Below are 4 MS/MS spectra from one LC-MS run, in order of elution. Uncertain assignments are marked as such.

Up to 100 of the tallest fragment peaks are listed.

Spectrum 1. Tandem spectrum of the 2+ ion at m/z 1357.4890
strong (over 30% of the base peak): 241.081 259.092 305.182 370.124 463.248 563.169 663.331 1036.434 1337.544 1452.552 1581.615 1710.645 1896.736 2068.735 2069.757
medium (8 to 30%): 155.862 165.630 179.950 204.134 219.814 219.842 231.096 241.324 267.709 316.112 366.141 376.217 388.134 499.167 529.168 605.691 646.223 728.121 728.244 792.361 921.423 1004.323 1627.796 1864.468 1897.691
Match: EEEEEGDGEEEDGDEDEEAESATGK
Match confidence: 99%
Molecular formula: C103H152N26O60
Share of listed intensity explained: 71%
Order not fixed by the main ion series: G6-D7, G8-E9, G13-E15, A19-E20, G24-K25
What each peak is: {"y2": 204.134, "a2": 231.096, "b2-H2O": 241.081, "b2": 259.092, "y3": 305.182, "int EEG": 316.112, "b3-H2O": 370.124, "y4": 376.217, "b3": 388.134, "y5": 463.248, "b4-H2O": 499.167, "b5": 646.223, "y7": 663.331, "y8": 792.361, "y9": 921.423, "b9": 1004.323, "y10": 1036.434, "y13": 1337.544, "y14": 1452.552, "y15": 1581.615, "y16": 1710.645, "y18": 1896.736, "y20": 2068.735}

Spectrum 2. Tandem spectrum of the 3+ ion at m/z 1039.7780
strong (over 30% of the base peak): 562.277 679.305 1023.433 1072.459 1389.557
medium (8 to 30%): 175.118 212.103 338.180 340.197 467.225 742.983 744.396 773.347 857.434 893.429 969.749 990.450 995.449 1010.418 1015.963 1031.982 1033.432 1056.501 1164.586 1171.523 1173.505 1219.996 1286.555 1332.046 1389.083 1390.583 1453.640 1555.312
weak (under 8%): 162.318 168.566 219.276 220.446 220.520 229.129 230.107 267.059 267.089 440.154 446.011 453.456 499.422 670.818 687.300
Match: PNKDTSENADGQSDEN[+0.9840]KDDYTIPDEYR
Match confidence: 50%
Other candidates: PNKDTSENADGQ[+0.9840]SDENKDDYTIPDEYR, probability 45%
What each peak is, assuming the first: {"y1": 175.118, "b2": 212.103, "y2": 338.180, "b3": 340.197, "y3": 467.225, "y5": 679.305, "y7": 893.429, "y17 2+": 1023.433, "y8": 1056.501, "b10": 1072.459, "y9": 1171.523, "b22 2+": 1219.996, "y10": 1286.555, "y23 2+": 1332.046, "y24 2+": 1389.557, "b25 2+": 1390.583}

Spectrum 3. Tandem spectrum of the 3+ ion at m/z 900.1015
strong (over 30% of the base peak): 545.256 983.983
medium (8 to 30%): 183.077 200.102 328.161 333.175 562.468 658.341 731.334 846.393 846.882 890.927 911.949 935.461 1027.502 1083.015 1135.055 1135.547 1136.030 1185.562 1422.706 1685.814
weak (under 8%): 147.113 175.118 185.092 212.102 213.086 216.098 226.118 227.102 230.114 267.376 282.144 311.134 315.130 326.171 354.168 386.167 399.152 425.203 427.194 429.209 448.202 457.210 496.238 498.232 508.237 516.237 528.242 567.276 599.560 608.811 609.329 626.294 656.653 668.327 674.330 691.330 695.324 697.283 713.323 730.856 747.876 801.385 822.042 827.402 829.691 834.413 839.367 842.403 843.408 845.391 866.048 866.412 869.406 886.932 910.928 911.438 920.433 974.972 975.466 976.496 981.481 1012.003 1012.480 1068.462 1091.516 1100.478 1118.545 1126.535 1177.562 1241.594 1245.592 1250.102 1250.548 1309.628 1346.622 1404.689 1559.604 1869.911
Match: AQQTSQSPPSPELTSEENKIPDADK picked at isotope +1
Match confidence: 90%
Molecular formula: C112H181N31O46
Share of listed intensity explained: 61%
Order not fixed by the main ion series: A1-Q2, P11-L13, S15-K19, A23-D24
What each peak is: {"y1": 147.113, "b2-NH3": 183.077, "int SP": 185.092, "b2": 200.102, "int QT-H2O": 212.102, "int PD": 213.086, "int SQ": 216.098, "int PE": 227.102, "int QT": 230.114, "int SPP": 282.144, "b3-NH3": 311.134, "int IPD": 326.171, "b3": 328.161, "y3": 333.175, "int PDAD": 399.152, "b4": 429.209, "y4": 448.202, "b5-H2O": 498.232, "int PPSPE": 508.237, "b5": 516.237, "y5": 545.256, "b6-H2O": 626.294, "y6": 658.341, "b7-H2O": 713.323, "b7": 731.334, "y15-H2O 2+": 834.413, "y15 2+": 843.408, "y16 2+": 886.932, "y17 2+": 935.461, "y18-H2O 2+": 974.972, "y18-NH3 2+": 975.466, "y18 2+": 983.983, "b10": 1012.480, "y19 2+": 1027.502, "y20-NH3 2+": 1083.015, "y20 2+": 1091.516, "y21-NH3 2+": 1126.535, "y21 2+": 1135.055, "y22 2+": 1185.562, "y11": 1245.592, "y12": 1346.622, "y15": 1685.814, "y17": 1869.911}

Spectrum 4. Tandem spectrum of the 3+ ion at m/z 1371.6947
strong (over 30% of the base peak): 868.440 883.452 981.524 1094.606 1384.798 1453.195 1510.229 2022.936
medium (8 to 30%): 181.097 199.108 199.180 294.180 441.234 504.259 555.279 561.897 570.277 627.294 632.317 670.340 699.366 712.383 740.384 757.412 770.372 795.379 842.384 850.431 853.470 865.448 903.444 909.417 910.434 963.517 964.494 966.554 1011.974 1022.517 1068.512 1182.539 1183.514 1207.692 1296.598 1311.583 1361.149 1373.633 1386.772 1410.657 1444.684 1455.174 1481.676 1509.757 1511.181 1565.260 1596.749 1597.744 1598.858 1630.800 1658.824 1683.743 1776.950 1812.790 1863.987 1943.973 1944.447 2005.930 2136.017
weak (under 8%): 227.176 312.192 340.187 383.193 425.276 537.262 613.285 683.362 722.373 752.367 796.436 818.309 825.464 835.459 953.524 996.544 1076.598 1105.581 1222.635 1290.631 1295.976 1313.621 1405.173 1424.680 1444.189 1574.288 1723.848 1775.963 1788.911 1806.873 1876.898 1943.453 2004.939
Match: IIPTLEEGLQLPSPTATSQLPLESDAVEC[+57.0215]LNYQHYKG picked at isotope +1
Match confidence: 90%
Molecular formula: C182H287N45O61S
Share of listed intensity explained: 53%
Order not fixed by the main ion series: P3-T4, L5-E7, P12-S13, P14-Q19, P21-L22, S24-D25, H34-G37
What each peak is: {"int PT-H2O": 181.097, "int PT": 199.108, "a2": 199.180, "b2": 227.176, "int IPT-H2O": 294.180, "int IPT": 312.192, "int PLE": 340.187, "int PSPT": 383.193, "b4": 425.276, "int PTLE": 441.234, "y4": 504.259, "int PSPTAT": 555.279, "int PTLEE": 570.277, "int PLESDA": 613.285, "y5": 632.317, "y6": 795.379, "b7": 796.436, "b8-H2O": 835.459, "y14 2+": 842.384, "b8": 853.470, "y7": 909.417, "b9": 966.554, "y17 2+": 1011.974, "y8": 1022.517, "y18 2+": 1068.512, "b10-H2O": 1076.598, "b10": 1094.606, "y9": 1182.539, "b11": 1207.692, "y35 3+": 1295.976, "y10": 1311.583, "y24 2+": 1361.149, "y11": 1410.657, "y26-H2O 2+": 1444.189, "y26-NH3 2+": 1444.684, "y26 2+": 1453.195, "y12": 1481.676, "y27 2+": 1509.757, "y28-NH3 2+": 1565.260, "y30 2+": 1658.824, "y14": 1683.743, "y15": 1812.790, "y35 2+": 1943.453, "y17-H2O": 2004.939, "y17-NH3": 2005.930, "y17": 2022.936, "y18": 2136.017}

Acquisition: Origin (species): Homo sapiens. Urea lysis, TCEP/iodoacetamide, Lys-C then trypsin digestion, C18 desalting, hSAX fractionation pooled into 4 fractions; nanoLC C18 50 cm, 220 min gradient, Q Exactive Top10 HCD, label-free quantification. Recorded for this sample: strain: NB4; material: cells; medium: RPMI-1640; method: label-free nanoLC-MS/MS, Q Exactive, Top10 HCD. Peptides were fragmented with HCD.